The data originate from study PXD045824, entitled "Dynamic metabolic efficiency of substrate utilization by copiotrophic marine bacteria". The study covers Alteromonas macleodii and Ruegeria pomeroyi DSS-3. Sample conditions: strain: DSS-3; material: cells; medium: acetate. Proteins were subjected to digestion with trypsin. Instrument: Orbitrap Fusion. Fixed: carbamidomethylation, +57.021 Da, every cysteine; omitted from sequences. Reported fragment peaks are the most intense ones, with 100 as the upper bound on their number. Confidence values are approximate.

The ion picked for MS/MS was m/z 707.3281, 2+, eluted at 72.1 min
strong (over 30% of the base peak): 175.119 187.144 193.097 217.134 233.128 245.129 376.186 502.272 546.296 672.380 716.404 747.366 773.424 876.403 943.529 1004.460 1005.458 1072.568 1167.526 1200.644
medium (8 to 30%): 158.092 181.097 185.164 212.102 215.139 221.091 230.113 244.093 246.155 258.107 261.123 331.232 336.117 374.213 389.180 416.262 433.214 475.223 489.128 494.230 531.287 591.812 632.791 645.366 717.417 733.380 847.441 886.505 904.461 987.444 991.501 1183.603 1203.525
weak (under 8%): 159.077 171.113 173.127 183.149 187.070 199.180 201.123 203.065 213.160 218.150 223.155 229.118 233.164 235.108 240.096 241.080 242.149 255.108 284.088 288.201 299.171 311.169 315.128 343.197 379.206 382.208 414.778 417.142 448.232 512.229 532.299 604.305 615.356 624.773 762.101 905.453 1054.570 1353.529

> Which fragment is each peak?
175.119  y(1)
433.214  y(4)
546.296  y(5)
645.366  y(6)
716.404  y(7)
847.441  y(8)
904.461  y(9)
991.501  y(10)
221.091  b(2)
336.117  b(3)
158.092  y(1)-NH3
193.097  a(2)

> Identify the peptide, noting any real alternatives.
GYDSSGMAVLSNGR
Estimated confidence: 0.90
Competing matches: n/a
Further peaks fit a co-eluting peptide: TLQEGLTGIQQAR (2+, m/z 707.88): b(2) 215.139, y(2) 246.155, b(3) 343.197, y(3) 374.213, y(4) 502.272, y(5) 615.356, y(6) 672.380, y(7) 773.424, y(8) 886.505, y(9) 943.529, y(10) 1072.568